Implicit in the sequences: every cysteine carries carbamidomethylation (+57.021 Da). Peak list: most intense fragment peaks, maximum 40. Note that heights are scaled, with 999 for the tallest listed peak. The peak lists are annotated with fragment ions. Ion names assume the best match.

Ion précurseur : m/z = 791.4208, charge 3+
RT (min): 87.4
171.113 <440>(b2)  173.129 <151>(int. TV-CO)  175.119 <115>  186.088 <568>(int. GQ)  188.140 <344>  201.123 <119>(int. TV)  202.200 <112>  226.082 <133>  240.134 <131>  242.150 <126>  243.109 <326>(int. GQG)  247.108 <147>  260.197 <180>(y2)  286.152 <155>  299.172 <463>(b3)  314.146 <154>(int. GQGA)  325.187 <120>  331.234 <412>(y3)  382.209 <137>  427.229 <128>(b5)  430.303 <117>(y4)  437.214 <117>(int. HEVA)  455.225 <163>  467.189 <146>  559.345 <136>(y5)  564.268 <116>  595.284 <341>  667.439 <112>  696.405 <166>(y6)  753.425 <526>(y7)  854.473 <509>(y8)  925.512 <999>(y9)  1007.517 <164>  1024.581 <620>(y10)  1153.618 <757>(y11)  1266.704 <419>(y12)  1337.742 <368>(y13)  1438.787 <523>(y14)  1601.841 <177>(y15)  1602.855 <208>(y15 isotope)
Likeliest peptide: IGQGASGTVYTAIEVATGHEVAIK
Confidence in the match: very high
Mods: none
Calculated mass: 2371.2383 Da
Error: +0.9 ppm
Bonds covered: 17 of 23
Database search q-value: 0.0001
Measured neutral mass: 2371.241 Da
Residues whose order the peaks leave open: I1-G2, G4-A5, S6-V9, I23-K24

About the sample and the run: The protein sample was treated with trypsin for digestion. Analysis was carried out on Q Exactive.